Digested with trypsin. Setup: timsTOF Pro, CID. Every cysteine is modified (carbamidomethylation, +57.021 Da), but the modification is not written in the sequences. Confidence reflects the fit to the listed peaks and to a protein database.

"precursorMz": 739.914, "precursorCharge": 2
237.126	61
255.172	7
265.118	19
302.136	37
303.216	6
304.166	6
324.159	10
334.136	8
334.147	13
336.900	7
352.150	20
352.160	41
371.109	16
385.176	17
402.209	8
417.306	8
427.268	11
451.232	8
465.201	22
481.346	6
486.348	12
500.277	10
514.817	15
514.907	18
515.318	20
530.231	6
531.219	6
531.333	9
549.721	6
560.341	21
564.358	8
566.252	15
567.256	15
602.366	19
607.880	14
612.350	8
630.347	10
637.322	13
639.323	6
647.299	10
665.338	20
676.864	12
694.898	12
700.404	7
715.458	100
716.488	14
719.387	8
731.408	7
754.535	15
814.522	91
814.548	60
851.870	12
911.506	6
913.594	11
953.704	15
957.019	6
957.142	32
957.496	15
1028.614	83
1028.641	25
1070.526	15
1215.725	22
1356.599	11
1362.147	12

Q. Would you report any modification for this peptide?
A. No modifications to list.

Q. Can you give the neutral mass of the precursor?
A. In daltons, 1477.813, from (m/z − 1.00728) × 2.

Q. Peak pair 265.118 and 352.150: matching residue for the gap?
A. The peaks are 87.032 apart, matching serine (S) with residue mass 87.032.

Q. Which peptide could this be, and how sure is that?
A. TYSVDVVLADLKR [0.99]

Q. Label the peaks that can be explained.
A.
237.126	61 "a2"
255.172	7 "unknown"
265.118	19 "b2"
302.136	37 "internal SVD"
303.216	6 "y2"
304.166	6 "unknown"
324.159	10 "a3"
334.136	8 "b3-H2O"
334.147	13 "unknown"
336.900	7 "unknown"
352.150	20 "b3"
352.160	41 "unknown"
371.109	16 "unknown"
385.176	17 "unknown"
402.209	8 "unknown"
417.306	8 "unknown"
427.268	11 "unknown"
451.232	8 "unknown"
465.201	22 "internal YSVD"
481.346	6 "unknown"
486.348	12 "unknown"
500.277	10 "unknown"
514.817	15 "y9++"
514.907	18 "unknown"
515.318	20 "unknown"
530.231	6 "unknown"
531.219	6 "unknown"
531.333	9 "y4"
549.721	6 "unknown"
560.341	21 "unknown"
564.358	8 "y10++"
566.252	15 "b5"
567.256	15 "unknown"
602.366	19 "y5"
607.880	14 "unknown"
612.350	8 "unknown"
630.347	10 "unknown"
637.322	13 "unknown"
639.323	6 "unknown"
647.299	10 "b6-H2O"
665.338	20 "unknown"
676.864	12 "unknown"
694.898	12 "unknown"
700.404	7 "unknown"
715.458	100 "y6"
716.488	14 "unknown"
719.387	8 "unknown"
731.408	7 "precursor-NH3++"
754.535	15 "unknown"
814.522	91 "y7"
814.548	60 "unknown"
851.870	12 "unknown"
911.506	6 "unknown"
913.594	11 "y8"
953.704	15 "unknown"
957.019	6 "unknown"
957.142	32 "unknown"
957.496	15 "unknown"
1028.614	83 "y9"
1028.641	25 "unknown"
1070.526	15 "unknown"
1215.725	22 "unknown"
1356.599	11 "unknown"
1362.147	12 "unknown"

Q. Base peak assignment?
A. The annotation at m/z 715.458 is y6, which stands for the last 6 residues (LADLKR), charge 1+.

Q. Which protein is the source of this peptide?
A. AT4g38690/F20M13_250 (F20M13.250, Q9SZP6), residues 118 to 130.

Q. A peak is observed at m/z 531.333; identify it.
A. The peak at m/z 531.333 is y4: the last 4 residues (DLKR), charge 1+.

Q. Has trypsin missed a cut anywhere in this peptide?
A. 1 missed, following K12.